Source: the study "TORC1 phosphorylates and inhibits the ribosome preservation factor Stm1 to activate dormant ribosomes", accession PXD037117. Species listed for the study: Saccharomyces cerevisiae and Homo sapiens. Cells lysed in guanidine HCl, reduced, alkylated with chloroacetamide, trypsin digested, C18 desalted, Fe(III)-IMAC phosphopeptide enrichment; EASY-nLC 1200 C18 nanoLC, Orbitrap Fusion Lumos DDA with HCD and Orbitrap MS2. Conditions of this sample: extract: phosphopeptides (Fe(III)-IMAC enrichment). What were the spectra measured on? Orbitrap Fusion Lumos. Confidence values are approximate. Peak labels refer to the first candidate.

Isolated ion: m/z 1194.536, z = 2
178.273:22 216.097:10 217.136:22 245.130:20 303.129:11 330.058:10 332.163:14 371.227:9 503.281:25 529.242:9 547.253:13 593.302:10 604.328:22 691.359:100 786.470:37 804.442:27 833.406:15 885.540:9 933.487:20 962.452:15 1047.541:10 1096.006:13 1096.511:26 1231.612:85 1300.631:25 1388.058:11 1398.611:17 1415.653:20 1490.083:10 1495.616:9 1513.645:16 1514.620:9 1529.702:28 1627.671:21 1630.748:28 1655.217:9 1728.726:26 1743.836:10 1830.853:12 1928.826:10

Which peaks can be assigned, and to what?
{"503.28": "y4", "604.33": "y5 +T", "691.36": "y6 +S", "804.44": "y7 +I", "933.49": "y8 +E", "1231.61": "y11 +PSN", "1398.61": "y12 +S[Phospho]", "1513.65": "y13 +D", "1627.67": "y14 +N", "1728.73": "y15 +T", "1928.83": "y17 +SL", "245.13": "b2 +ML", "332.16": "b3 +S", "547.25": "b5 +QS", "371.23": "y3-NH3", "1300.63": "y12-H3PO4", "1415.65": "y13-H3PO4", "1495.62": "y13-H2O", "1529.70": "y14-H3PO4", "1630.75": "y15-H3PO4", "1743.84": "y16-H3PO4", "1830.85": "y17-H3PO4", "529.24": "b5-H2O", "217.14": "a2", "216.10": "int. SQ", "303.13": "int. SQS"}

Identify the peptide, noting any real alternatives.
MLSQSLTNDS[Phospho]PSNEISTDQLK (98%)

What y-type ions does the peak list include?
y4, y5, y6, y7, y8, y11, y12, y13, y14, y15 and y17.